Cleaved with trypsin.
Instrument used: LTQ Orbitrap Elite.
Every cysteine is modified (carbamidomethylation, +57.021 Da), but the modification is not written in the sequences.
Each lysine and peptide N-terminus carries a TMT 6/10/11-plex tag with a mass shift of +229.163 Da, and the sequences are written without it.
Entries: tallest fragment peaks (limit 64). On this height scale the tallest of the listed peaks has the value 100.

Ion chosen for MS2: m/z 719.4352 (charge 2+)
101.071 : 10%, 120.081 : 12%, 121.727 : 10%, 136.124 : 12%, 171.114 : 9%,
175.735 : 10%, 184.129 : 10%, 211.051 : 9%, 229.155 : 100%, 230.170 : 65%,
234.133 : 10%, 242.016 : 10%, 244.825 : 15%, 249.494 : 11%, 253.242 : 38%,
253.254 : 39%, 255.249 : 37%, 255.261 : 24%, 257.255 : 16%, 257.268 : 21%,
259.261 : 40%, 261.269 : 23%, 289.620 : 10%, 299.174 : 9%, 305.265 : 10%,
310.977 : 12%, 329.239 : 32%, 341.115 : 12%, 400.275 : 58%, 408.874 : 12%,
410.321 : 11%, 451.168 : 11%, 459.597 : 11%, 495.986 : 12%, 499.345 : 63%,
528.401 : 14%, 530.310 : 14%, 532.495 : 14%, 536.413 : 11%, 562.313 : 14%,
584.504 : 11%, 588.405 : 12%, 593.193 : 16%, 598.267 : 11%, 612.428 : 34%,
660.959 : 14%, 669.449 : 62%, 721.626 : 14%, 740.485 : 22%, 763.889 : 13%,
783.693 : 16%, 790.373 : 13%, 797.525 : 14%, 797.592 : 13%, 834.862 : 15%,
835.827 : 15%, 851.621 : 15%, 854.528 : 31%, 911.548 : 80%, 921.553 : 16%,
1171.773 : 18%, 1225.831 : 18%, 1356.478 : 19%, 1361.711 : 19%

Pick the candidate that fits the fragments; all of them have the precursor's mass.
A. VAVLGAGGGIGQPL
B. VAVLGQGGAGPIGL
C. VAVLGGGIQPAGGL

Choose A, VAVLGAGGGIGQPL. Count of matched b and y ions: 9 for A, 7 for B and 5 for C.

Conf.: confident, 99%
Fragment assignments:
101.071  immonium Q
229.155  y2
230.170  intact tag
299.174  internal IGQ
329.239  b1
400.275  b2
499.345  b3
612.428  b4
669.449  b5
740.485  b6
854.528  b8
911.548  b9